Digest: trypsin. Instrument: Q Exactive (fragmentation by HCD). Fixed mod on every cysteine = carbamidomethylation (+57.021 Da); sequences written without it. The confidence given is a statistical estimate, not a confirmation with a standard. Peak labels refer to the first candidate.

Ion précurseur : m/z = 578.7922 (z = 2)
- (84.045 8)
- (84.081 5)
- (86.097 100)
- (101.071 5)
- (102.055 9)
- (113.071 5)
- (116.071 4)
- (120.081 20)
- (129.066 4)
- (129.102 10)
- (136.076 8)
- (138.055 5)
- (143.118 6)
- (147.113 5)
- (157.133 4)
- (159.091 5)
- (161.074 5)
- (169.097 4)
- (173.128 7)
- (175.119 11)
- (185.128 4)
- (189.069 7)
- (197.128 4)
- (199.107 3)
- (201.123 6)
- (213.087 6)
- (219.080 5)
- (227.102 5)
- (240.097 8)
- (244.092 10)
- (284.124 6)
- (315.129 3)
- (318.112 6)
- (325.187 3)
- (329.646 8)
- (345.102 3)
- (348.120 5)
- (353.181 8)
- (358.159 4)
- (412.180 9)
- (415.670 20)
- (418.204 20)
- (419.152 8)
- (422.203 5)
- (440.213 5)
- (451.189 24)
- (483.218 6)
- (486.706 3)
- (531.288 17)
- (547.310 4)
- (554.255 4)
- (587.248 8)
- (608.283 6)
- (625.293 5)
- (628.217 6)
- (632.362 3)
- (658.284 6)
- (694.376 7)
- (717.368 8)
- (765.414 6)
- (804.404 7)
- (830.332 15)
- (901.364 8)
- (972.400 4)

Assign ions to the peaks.
a1 = 84.05, immonium L/I = 86.10, immonium Q = 101.07, immonium W = 159.09, y1 = 175.12, b2 = 240.10, internal GAD = 244.09, a3 = 325.19, b3 = 353.18, y4 = 418.20, b4-H2O = 422.20, b4 = 440.21, y5 = 531.29, b5-H2O = 608.28, y6 = 717.37, y7 = 804.40

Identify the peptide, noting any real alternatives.
(-17.03)-QQLSWLGADR (prob. 0.99)

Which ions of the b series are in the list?
b2, b3 and b4.

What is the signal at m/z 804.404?
The ion at m/z 804.404 is y7, corresponding to the last 7 residues (SWLGADR), charge 1+.